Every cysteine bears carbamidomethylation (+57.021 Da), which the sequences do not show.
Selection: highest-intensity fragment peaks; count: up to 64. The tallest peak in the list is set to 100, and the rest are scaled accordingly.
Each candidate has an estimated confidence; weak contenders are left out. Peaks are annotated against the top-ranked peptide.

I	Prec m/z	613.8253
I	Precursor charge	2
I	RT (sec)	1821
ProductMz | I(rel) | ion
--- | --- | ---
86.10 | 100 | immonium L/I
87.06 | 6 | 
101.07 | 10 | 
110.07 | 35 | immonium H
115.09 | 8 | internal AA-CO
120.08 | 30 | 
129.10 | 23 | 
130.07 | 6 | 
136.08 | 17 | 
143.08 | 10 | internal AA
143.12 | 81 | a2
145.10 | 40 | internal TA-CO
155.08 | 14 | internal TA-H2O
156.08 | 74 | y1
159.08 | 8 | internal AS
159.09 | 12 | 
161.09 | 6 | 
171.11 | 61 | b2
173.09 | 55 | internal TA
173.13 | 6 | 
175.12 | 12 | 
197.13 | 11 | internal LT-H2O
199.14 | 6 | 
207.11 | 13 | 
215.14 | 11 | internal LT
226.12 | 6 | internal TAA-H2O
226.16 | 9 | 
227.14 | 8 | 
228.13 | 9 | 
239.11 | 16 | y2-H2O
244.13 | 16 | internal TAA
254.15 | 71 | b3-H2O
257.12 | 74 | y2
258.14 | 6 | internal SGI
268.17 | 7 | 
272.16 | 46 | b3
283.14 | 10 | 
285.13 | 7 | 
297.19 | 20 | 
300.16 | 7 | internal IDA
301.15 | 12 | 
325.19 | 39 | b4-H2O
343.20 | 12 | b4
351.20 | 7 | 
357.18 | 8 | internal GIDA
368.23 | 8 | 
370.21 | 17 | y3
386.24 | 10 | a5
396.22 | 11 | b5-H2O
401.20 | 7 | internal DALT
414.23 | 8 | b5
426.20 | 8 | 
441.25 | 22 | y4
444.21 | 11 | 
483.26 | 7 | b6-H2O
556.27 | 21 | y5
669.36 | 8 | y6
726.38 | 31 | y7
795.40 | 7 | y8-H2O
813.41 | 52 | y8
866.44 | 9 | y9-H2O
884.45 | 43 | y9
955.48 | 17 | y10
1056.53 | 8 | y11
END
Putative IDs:
  GLTAASGIDALTH (99%)
Mods: none
Formula: C52H87N15O19
Calculated monoisotopic mass: 1225.6303 Da
Mass error: +4.7 ppm
Bonds covered: 11 of 12
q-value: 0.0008
Observed mass: 1225.636 Da
Stretches of unproven order: G1-L2

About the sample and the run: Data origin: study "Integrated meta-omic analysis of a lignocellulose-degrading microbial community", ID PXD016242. Recorded for this sample: organism: SEM1b microbial consortium (Ruminiclostridium thermocellum, Coprothermobacter proteolyticus, Methanothermobacter thermautotrophicus and others); material: cells from culture; medium: spruce cellulose medium; time: 38 h. The peptides come from proteins digested with trypsin. Tandem mass spectra were obtained on Q Exactive by means of HCD fragmentation.